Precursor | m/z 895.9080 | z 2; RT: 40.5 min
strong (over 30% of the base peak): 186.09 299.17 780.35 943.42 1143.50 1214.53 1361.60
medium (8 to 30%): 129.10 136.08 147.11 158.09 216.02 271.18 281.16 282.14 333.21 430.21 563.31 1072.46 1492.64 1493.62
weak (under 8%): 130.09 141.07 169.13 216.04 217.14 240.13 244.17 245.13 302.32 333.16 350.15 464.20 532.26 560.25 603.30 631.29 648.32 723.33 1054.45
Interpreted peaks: 147.11 [y1 +K]; 333.21 [y3 +SV]; 563.31 [y5 +TE]; 723.33 [y6 +C(cam)]; 780.35 [y7 +G]; 943.42 [y8 +Y]; 1072.46 [y9 +E]; 1143.50 [y10 +A]; 1214.53 [y11 +A]; 1361.60 [y12 +F]; 1492.64 [y13 +M]; 186.09 [b2 +NA]; 299.17 [b3 +L]; 430.21 [b4 +M]; 648.32 [b6 +FA]; 129.10 [y1-H2O]; 130.09 [y1-NH3]; 1054.45 [y9-H2O]; 281.16 [b3-H2O]; 282.14 [b3-NH3]; 560.25 [b5-NH3]; 631.29 [b6-NH3]; 158.09 [a2]; 271.18 [a3]; 217.14 [int LM-CO]; 245.13 [int LM]; 350.15 [int MFA]; 136.08 [imm Y]
Potential peptides:
1) NALMFAAEYGC(cam)TESVK (prob. 0.99)
Modified residues: carbamidomethylation on C11
Error: -0.0 ppm
Measured neutral mass: 1789.801 Da
Stretches of unproven order: N1-A2, T12-E13, S14-V15

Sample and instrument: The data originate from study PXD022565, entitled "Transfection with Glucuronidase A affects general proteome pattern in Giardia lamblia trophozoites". Sample from Giardia duodenalis assemblage B. Recorded for this sample: strain: WBC6; material: trophozoites; genotype: wild type (untransfected); medium: modified TYI-S-33. Proteins were cut into peptides with trypsin. The instrument was Q Exactive HF, and the fragmentation method was HCD.